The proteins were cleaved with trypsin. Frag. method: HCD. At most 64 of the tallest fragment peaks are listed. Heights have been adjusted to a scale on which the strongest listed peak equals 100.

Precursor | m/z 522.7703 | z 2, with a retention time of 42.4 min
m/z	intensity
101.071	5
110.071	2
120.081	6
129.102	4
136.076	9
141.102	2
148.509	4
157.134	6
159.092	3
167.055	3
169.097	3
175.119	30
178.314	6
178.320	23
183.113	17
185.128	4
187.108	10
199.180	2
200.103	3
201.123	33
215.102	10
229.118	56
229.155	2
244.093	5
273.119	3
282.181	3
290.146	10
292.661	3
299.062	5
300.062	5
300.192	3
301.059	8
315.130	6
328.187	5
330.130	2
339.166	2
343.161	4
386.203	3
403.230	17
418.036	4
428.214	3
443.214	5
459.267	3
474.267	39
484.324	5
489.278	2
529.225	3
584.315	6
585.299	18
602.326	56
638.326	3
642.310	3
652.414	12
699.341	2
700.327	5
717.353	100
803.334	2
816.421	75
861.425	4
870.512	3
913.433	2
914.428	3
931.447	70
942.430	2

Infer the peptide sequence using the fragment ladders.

Neutral precursor mass: 1043.526 Da, from m/z 522.7703 at charge 2+.

y series read C-terminus first; origin at water plus a proton (19.018):
y1 175.119: +156.101 = R
y2 290.146: +115.027 = tentatively D
y3 403.230: +113.084 = L/I
y4 474.267: +71.037 = A
y5 602.326: +128.059 = Q
y6 717.353: +115.027 = D
y7 816.421: +99.068 = V
y8 931.447: +115.026 = D
Remaining mass between the last y ion and MH+: 113.09 = L/I

b-ion ladder, read starting at the N-terminus, from a single proton (1.007):
b2 229.118: +228.111 = a gap, perhaps D + L/I, or E + V, or M + P
b3 328.187: +99.069 = V
b4 443.214: +115.027 = D
b6 642.310: +199.096 = a gap, perhaps A + Q
The gap from the last b ion to the whole peptide (MH+, less water) is 384.21, which corresponds to residues left unassigned

From these steps alone: LDVDQAL(115.027 Da)R. Any L could be I.

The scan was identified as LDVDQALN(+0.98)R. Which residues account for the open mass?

115.027: N(+0.98), 115.027 by calculation
The peptide's calculated mass is 1043.525 Da.

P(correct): 99%
Matched peaks: immonium Q (101.07), int. AL-CO (157.13), y(1) (175.12), int. AL (185.13), int. DV-CO (187.11), int. QA (200.10), a(2) (201.12), int. DV (215.10), b(2) (229.12), int. DQ (244.09), y(2)-NH3 (273.12), y(2) (290.15), a(3) (300.19), int. DQA (315.13), b(3) (328.19), int. DVD (330.13), int. VDQ (343.16), y(3)-NH3 (386.20), y(3) (403.23), int. DQAL (428.21), b(4) (443.21), y(4) (474.27), y(5)-NH3 (585.30), y(5) (602.33), b(6) (642.31), y(6)-H2O (699.34), y(6)-NH3 (700.33), y(6) (717.35), y(7) (816.42), y(8)-H2O (913.43), y(8)-NH3 (914.43), y(8) (931.45)